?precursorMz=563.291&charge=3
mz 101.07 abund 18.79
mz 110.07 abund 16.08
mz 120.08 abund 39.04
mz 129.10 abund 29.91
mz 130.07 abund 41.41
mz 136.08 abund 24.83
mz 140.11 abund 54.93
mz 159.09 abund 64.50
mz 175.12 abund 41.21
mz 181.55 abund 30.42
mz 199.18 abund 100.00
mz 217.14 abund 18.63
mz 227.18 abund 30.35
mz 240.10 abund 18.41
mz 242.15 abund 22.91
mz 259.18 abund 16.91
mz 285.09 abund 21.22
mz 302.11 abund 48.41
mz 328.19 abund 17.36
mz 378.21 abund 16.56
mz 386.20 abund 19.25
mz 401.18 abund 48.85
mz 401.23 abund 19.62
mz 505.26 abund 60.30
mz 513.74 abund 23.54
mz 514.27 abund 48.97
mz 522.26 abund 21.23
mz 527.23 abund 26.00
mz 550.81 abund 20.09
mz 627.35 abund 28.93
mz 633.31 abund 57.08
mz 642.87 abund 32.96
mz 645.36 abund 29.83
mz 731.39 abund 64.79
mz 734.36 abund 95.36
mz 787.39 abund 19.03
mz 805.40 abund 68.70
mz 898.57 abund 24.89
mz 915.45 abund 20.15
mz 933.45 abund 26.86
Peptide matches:
* WDVLIQQATQCLNR | secure
PTMs: none
Molecular formula: C73H118N22O22S
Monoisotopic mass: 1686.8512 Da
Bonds covered: 10 of 13
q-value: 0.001
Organism: Homo sapiens
Measured neutral mass: 1686.851 Da
Order not fixed by the main ion series: W1-D2, C11-N13
Ions assigned: 199.18 is int(LI-CO), 734.36 is y6, 805.40 is y7, 159.09 is W immonium, 505.26 is y4, 633.31 is y5, 514.27 is b4, 401.18 is b3, 302.11 is b2, 175.12 is y1, 227.18 is int(LI), 627.35 is b5, 933.45 is y8, 242.15 is int(IQ), 522.26 is y9-H2O++, 915.45 is y8-H2O, 787.39 is y7-H2O, 101.07 is Q immonium, 328.19 is int(DVL)

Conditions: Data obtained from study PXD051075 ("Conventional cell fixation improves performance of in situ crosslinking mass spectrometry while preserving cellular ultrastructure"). Species listed for the study: Escherichia coli and Homo sapiens. Cleavage enzyme: trypsin. These are HCD spectra acquired on Orbitrap Eclipse.